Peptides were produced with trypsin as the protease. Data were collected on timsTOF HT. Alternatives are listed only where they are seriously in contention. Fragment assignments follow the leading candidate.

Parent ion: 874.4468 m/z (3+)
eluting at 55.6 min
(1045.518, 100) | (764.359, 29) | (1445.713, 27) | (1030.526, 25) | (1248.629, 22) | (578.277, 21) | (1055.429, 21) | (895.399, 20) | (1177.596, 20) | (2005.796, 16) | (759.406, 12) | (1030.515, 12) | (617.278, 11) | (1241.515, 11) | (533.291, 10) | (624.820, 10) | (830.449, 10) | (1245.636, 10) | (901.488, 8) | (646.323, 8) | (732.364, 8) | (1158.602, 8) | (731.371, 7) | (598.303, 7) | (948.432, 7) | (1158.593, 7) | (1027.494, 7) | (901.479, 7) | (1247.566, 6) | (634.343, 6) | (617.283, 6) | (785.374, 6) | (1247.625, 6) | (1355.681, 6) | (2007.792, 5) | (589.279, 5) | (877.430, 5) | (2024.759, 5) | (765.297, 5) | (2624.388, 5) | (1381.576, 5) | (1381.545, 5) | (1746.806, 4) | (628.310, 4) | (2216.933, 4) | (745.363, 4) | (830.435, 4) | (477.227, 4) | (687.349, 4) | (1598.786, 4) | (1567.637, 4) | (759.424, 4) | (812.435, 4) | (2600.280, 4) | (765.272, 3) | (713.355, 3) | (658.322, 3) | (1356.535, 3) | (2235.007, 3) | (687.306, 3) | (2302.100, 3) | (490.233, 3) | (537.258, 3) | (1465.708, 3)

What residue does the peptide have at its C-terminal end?
It is lysine (K).

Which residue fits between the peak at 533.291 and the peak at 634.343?
The gap comes to 101.052. The residue that fits is threonine (T), residue mass 101.048.

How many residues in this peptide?
Residue count: 25.

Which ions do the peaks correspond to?
y5 at 533.29 | y6 at 634.34 | y8 at 877.43 | y10 at 1045.52 | y11 at 1158.60 | y12 at 1245.64 | y13++ at 687.35 | b6 at 646.32 | b7 at 759.41 | b8 at 830.45 | b9 at 901.48 | b10 at 1030.53 | b11 at 1177.60 | b12 at 1248.63 | y10-H2O at 1027.49 | y13-H2O at 1355.68 | b6-H2O at 628.31 | b8-H2O at 812.44 | b14-H2O at 1445.71

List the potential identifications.
M(+15.99)VNATLLAAEFAQSLPANETPSTTK
ID confidence: 99%